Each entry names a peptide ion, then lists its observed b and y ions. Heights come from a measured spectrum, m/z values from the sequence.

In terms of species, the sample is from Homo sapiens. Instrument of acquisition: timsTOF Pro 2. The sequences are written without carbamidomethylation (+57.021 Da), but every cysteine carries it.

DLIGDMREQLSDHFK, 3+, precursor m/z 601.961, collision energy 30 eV
(431.24, 444) = y3
(514.25, 406) = b5
(645.82, 666) = y10 2+
(703.33, 681) = y11 2+
(731.84, 543) = y12 2+
(788.38, 999) = y13 2+

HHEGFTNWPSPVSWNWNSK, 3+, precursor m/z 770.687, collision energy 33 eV
(348.19, 412) = y3
(355.16, 507) = b6 2+
(412.18, 602) = b7 2+
(461.21, 659) = y7 2+
(505.22, 774) = b8 2+
(534.27, 359) = y4
(553.74, 686) = b9 2+
(559.27, 999) = y9 2+
(597.26, 781) = b10 2+
(645.79, 480) = b11 2+
(648.31, 507) = y5
(651.32, 953) = y11 2+
(695.32, 431) = b12 2+
(709.31, 423) = b6
(738.84, 95) = b13 2+
(744.36, 496) = y12 2+
(801.38, 644) = y13 2+
(823.35, 530) = b7
(831.88, 450) = b14 2+
(834.39, 278) = y6
(921.42, 400) = y7
(981.94, 416) = b16 2+
(1009.43, 976) = b8
(1018.47, 408) = y17 2+
(1020.49, 317) = y8
(1117.54, 400) = y9
(1193.51, 675) = b10
(1204.57, 717) = y10
(1301.63, 278) = y11

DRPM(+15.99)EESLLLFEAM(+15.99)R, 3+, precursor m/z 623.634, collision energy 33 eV
(393.19, 556) = y3
(487.72, 999) = b8 2+
(522.23, 909) = y4
(544.26, 724) = b9 2+
(645.27, 505) = b5
(669.30, 752) = y5
(674.33, 730) = b11 2+
(774.31, 584) = b6
(782.39, 488) = y6
(861.34, 595) = b7
(877.43, 140) = y14 2+
(895.47, 337) = y7
(974.42, 522) = b8
(1008.55, 730) = y8
(1087.51, 763) = b9
(1095.59, 494) = y9
(1200.59, 326) = b10

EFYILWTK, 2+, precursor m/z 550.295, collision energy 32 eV
(434.24, 784) = y3
(440.18, 683) = b3
(547.32, 752) = y4
(553.27, 803) = b4
(660.41, 999) = y5
(823.47, 892) = y6
(970.54, 550) = y7

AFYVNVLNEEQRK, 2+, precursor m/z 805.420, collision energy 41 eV
(382.18, 535) = b3
(431.27, 999) = y3
(803.40, 374) = y6
(916.48, 374) = y7
(1015.55, 819) = y8
(1391.73, 432) = y11

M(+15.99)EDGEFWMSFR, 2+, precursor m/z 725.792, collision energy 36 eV
(392.11, 346) = b3
(409.22, 524) = y3
(540.26, 999) = y4
(578.18, 508) = b5
(725.24, 408) = b6
(726.34, 445) = y5
(873.41, 591) = y6
(911.32, 849) = b7
(1002.45, 437) = y7
(1042.36, 516) = b8
(1059.47, 612) = y8
(1174.50, 358) = y9
(1303.54, 279) = y10

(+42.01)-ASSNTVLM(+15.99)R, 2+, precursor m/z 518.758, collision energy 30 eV
(402.16, 494) = b4
(435.24, 798) = y3
(503.21, 731) = b5
(534.31, 999) = y4
(635.35, 685) = y5
(749.40, 737) = y6
(836.43, 417) = y7